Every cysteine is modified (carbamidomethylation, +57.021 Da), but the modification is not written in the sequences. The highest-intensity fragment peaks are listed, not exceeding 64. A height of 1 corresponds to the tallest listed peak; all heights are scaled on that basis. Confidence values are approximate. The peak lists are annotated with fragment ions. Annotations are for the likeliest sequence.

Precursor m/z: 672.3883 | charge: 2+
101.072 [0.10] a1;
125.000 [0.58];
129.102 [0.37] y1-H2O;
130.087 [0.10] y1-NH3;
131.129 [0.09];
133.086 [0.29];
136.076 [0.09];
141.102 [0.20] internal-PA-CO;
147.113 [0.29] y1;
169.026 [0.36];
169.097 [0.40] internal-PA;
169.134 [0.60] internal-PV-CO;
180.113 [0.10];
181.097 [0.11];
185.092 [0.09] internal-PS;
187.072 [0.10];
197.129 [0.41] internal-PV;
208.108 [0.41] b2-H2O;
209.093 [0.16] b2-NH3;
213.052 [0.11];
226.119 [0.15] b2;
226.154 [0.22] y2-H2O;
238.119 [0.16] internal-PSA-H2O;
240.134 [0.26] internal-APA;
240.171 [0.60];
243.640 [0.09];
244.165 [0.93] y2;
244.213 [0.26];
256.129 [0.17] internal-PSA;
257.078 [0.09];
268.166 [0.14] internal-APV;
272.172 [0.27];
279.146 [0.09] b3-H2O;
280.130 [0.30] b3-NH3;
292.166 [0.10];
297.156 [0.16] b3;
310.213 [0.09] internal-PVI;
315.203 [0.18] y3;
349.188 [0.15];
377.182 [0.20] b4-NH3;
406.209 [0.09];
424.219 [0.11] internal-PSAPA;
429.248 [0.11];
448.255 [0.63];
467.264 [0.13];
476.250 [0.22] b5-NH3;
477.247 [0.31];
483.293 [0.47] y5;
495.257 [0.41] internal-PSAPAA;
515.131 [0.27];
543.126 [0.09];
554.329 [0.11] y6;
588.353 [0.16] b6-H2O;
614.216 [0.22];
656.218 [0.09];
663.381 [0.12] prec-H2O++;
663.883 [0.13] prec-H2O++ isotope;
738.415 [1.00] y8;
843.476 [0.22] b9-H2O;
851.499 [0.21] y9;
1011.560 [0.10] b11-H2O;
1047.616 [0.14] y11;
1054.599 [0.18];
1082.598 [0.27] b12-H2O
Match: QPAPVIPSAPAAPK
How sure: 99%
Theoretical neutral mass: 1342.7609 Da
Mass error: +0.9 ppm
Taxon: Homo sapiens
Observed mass: 1342.762 Da
Stretches of unproven order: Q1-P2, P4-V5, P7-S8, P10-A11

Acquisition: Taxon: Homo sapiens. The study characterises protein phosphorylation changes in human primary macrophages infected with influenza A virus (H3N2 Udorn) for 6 hours, compared with uninfected cells. Digested lysates were fractionated by strong cation exchange, and the fractions were phosphopeptide-enriched and analysed by LC-MS/MS. Conditions of this sample: material: primary macrophages; treatment: uninfected; time: 6 h; extract: phosphopeptide enrichment (iron affinity); method: Q Exactive positive DDA top10 HCD, 110 min gradient. Fragmentation by HCD.